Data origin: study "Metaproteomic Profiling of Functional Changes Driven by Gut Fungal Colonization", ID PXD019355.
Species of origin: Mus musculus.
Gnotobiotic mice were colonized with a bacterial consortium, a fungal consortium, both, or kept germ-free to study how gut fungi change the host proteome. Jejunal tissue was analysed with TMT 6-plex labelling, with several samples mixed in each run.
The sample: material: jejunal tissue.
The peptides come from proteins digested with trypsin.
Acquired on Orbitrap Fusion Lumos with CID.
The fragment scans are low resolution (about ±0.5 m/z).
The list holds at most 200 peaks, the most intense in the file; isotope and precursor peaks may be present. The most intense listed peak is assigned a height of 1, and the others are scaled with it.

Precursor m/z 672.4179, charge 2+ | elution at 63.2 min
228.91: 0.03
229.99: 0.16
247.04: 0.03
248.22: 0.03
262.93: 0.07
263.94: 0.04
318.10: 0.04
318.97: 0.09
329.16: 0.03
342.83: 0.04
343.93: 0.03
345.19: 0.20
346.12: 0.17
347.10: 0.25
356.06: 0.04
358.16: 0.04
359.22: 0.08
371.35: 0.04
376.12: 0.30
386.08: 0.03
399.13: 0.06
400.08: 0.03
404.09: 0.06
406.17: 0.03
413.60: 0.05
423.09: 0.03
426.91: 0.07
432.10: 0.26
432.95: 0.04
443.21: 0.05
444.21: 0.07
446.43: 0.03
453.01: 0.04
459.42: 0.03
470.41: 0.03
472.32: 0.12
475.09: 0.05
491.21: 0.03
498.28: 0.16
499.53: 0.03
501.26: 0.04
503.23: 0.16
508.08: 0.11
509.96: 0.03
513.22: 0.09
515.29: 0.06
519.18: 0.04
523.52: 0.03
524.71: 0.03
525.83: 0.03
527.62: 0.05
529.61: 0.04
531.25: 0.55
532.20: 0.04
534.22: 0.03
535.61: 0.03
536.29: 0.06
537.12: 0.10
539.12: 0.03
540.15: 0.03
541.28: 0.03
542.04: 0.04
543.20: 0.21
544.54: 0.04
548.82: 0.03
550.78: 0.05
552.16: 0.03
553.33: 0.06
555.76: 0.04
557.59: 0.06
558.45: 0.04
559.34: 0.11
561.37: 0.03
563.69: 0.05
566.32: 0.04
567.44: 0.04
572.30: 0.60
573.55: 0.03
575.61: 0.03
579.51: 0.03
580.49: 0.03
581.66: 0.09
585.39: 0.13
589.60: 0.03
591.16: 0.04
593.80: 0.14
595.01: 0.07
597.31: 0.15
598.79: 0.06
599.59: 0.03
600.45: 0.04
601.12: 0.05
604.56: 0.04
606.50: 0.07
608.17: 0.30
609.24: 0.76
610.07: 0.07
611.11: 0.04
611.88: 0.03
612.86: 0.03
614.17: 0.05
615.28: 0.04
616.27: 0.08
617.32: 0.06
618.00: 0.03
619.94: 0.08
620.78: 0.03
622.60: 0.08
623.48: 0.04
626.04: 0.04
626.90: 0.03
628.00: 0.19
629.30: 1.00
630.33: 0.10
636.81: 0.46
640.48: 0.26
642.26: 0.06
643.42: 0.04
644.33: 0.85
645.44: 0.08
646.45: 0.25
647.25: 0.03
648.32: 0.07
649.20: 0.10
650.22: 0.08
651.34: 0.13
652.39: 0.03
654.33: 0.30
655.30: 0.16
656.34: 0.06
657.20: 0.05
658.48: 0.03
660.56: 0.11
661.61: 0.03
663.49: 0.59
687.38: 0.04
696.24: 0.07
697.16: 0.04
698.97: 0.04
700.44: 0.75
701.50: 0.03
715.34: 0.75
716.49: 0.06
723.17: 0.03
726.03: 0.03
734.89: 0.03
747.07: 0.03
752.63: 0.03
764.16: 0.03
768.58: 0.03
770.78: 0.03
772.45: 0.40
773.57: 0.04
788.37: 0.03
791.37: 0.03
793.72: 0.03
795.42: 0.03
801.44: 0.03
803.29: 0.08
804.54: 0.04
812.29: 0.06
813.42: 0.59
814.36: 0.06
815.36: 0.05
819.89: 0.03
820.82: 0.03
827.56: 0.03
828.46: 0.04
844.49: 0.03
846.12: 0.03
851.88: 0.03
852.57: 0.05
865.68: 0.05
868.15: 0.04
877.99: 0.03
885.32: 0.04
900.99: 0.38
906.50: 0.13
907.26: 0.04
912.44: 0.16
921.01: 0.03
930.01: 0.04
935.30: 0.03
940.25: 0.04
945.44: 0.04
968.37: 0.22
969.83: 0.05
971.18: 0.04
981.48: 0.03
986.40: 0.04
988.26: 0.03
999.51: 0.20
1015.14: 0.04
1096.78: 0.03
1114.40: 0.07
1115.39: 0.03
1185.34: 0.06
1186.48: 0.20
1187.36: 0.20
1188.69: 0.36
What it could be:
#1 (tmt)-DSVIAGPVK(tmt) (confidence 0.99)
Modifications: a TMT 6/10/11-plex tag on the N-terminus and a TMT 6/10/11-plex tag on K9; Molecular formula: C55[13C]8H108N12[15N]2O17; Calculated mass: 1342.8226 Da; Share of listed intensity explained: 40%; Bonds covered: 7 of 8; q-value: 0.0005; Species: Mus musculus; Neutral mass: 1342.821 Da; Residues the ladder does not order: P7-V8
Assignments:
376.12  y1
572.30  y3
629.30  y4
700.44  y5
813.42  y6
912.44  y7
999.51  y8
345.19  b1
432.10  b2
531.25  b3
644.33  b4
715.34  b5
772.45  b6
968.37  b8
513.22  b3-H2O
404.09  a2
503.23  a3
663.49  parent-H2O^2
432.95  b2 M+1
532.20  b3 M+1
630.33  y4 M+1
645.44  b4 M+1
701.50  y5 M+1
716.49  b5 M+1
773.57  b6 M+1
814.36  y6 M+1